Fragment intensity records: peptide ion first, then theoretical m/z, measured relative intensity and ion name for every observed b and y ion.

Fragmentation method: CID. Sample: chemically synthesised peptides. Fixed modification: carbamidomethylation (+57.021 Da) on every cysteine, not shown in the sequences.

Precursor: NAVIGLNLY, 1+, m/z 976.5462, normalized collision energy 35
285.16 : 3 <b3>
398.24 : 15 <b4>
409.21 : 2 <y3>
455.26 : 5 <b5>
522.29 : 1 <y4>
568.35 : 16 <b6>
579.31 : 7 <y5>
682.39 : 19 <b7>
692.40 : 36 <y6>
791.47 : 9 <y7>
795.47 : 100 <b8>

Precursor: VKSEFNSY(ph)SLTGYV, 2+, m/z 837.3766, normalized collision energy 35
281.15 : 7 <y2>
338.17 : 6 <y3>
439.22 : 10 <y4>
444.25 : 2 <b4>
552.30 : 2 <y5>
591.31 : 6 <b5>
639.33 : 8 <y6>
668.79 : 10 <b11²⁺>
697.31 : 21 <b12²⁺>
705.36 : 19 <b6>
778.84 : 100 <b13²⁺>
787.84 : 8 <y13²⁺>
792.39 : 5 <b7>
882.36 : 1 <y7>
969.40 : 4 <y8>
1035.42 : 9 <b8>
1083.44 : 4 <y9>
1122.45 : 6 <b9>
1230.51 : 2 <y10>
1235.53 : 35 <b10>
1336.58 : 38 <b11>
1359.55 : 1 <y11>
1393.60 : 25 <b12>
1446.58 : 4 <y12>
1556.67 : 1 <b13>

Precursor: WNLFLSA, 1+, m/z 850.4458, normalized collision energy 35
301.13 : 4 <b2>
414.21 : 12 <b3>
437.24 : 5 <y4>
550.32 : 12 <y5>
561.28 : 23 <b4>
664.37 : 3 <y6>
674.37 : 100 <b5>
761.40 : 46 <b6>

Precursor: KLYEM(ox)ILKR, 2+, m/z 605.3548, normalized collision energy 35
175.12 : 2 <y1>
303.21 : 3 <y2>
405.25 : 1 <b3>
416.30 : 3 <y3>
484.77 : 5 <y7²⁺>
529.38 : 2 <y4>
534.29 : 2 <b4>
541.31 : 100 <y8²⁺>
676.42 : 4 <y5>
805.46 : 3 <y6>
907.50 : 2 <b7>
968.52 : 8 <y7>
1035.59 : 4 <b8>
1081.61 : 3 <y8>

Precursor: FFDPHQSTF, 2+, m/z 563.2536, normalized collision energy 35
166.09 : 13 <y1>
267.13 : 75 <y2>
295.14 : 39 <b2>
354.17 : 2 <y3>
358.67 : 1 <y6²⁺>
410.17 : 42 <b3>
416.19 : 6 <y7²⁺>
430.19 : 1 <b7²⁺>
480.71 : 43 <b8²⁺>
482.22 : 7 <y4>
489.72 : 13 <y8²⁺>
507.22 : 4 <b4>
619.28 : 17 <y5>
644.28 : 6 <b5>
716.34 : 77 <y6>
772.34 : 8 <b6>
831.36 : 100 <y7>
859.37 : 8 <b7>
960.42 : 18 <b8>
978.43 : 6 <y8>

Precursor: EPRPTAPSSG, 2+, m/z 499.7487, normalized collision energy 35
163.07 : 10 <y2>
227.10 : 2 <b2>
326.67 : 3 <b6²⁺>
347.16 : 100 <y4>
375.20 : 3 <b7²⁺>
383.20 : 5 <b3>
386.70 : 5 <y8²⁺>
418.19 : 36 <y5>
435.23 : 21 <y9²⁺>
462.23 : 59 <b9²⁺>
480.26 : 8 <b4>
581.30 : 3 <b5>
616.29 : 6 <y7>
652.34 : 24 <b6>
749.39 : 2 <b7>
772.39 : 2 <y8>
836.43 : 6 <b8>

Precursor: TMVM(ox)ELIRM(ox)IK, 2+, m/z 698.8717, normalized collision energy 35
233.10 : 27 <b2>
260.20 : 24 <y2>
332.16 : 21 <b3>
338.71 : 9 <y5²⁺>
395.25 : 12 <y6²⁺>
407.23 : 3 <y3>
459.78 : 12 <y7²⁺>
479.20 : 9 <b4>
533.29 : 61 <y8²⁺>
563.33 : 88 <y4>
569.28 : 48 <b9²⁺>
582.83 : 100 <y9²⁺>
608.24 : 15 <b5>
625.82 : 24 <b10²⁺>
648.35 : 79 <y10²⁺>
676.42 : 45 <y5>
721.33 : 9 <b6>
789.50 : 6 <y6>
834.41 : 12 <b7>
918.54 : 18 <y7>
990.51 : 27 <b8>
1065.58 : 73 <y8>
1137.55 : 33 <b9>
1164.65 : 48 <y9>
1250.63 : 48 <b10>

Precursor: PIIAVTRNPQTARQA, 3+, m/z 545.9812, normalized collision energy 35
211.14 : 7 <b2>
324.23 : 4 <b3>
386.21 : 4 <y7²⁺>
395.27 : 4 <b4>
433.27 : 2 <b8²⁺>
443.23 : 1 <y8²⁺>
445.25 : 1 <y4>
494.33 : 3 <b5>
521.28 : 4 <y9²⁺>
571.80 : 12 <y10²⁺>
595.38 : 1 <b6>
596.35 : 1 <b11²⁺>
621.34 : 13 <y11²⁺>
656.86 : 43 <y12²⁺>
674.36 : 1 <y6>
709.91 : 1 <b13²⁺>
713.40 : 100 <y13²⁺>
769.94 : 6 <y14²⁺>
771.41 : 3 <y7>
773.94 : 2 <b14²⁺>
865.53 : 2 <b8>

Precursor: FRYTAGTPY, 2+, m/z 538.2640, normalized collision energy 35
182.08 : 2 <y1>
279.13 : 86 <y2>
304.18 : 1 <b2>
380.18 : 2 <y3>
447.73 : 7 <b8²⁺>
508.24 : 1 <y5>
568.29 : 2 <b4>
639.32 : 4 <b5>
696.35 : 2 <b6>
772.35 : 1 <y7>
797.39 : 100 <b7>

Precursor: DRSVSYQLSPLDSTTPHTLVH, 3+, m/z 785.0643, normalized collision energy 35
235.14 : 2 <y4²⁺>
255.15 : 3 <y2>
272.14 : 1 <b2>
303.67 : 2 <y5²⁺>
352.20 : 8 <y6²⁺>
354.67 : 1 <b6²⁺>
359.17 : 1 <b3>
368.23 : 3 <y3>
402.72 : 4 <y7²⁺>
418.70 : 4 <b7²⁺>
453.25 : 4 <y8²⁺>
458.24 : 7 <b4>
469.28 : 6 <y4>
475.24 : 10 <b8²⁺>
496.76 : 12 <y9²⁺>
518.76 : 13 <b9²⁺>
545.27 : 10 <b5>
554.28 : 9 <y10²⁺>
567.28 : 8 <b10²⁺>
606.34 : 8 <y5>
610.82 : 2 <y11²⁺>
623.82 : 4 <b11²⁺>
659.34 : 49 <y12²⁺>
681.34 : 8 <b12²⁺>
703.39 : 100 <y6>
708.33 : 16 <b6>
724.85 : 6 <b13²⁺>
759.40 : 9 <y14²⁺>
804.44 : 22 <y7>
823.43 : 1 <y15²⁺>
825.90 : 4 <b15²⁺>
836.39 : 35 <b7>
874.43 : 2 <b16²⁺>
905.48 : 20 <y8>
942.96 : 6 <b17²⁺>
948.48 : 3 <y17²⁺>
949.47 : 41 <b8>
992.52 : 24 <y9>
993.48 : 21 <b18²⁺>
998.01 : 2 <y18²⁺>
1036.51 : 98 <b9>
1041.53 : 11 <y19²⁺>
1050.02 : 16 <b19²⁺>
1099.56 : 78 <b20²⁺>
1107.54 : 26 <y10>
1220.63 : 6 <y11>
1246.64 : 6 <b11>
1317.68 : 34 <y12>
1361.67 : 11 <b12>
1404.71 : 6 <y13>
1448.70 : 2 <b13>
1517.80 : 1 <y14>
1650.80 : 4 <b15>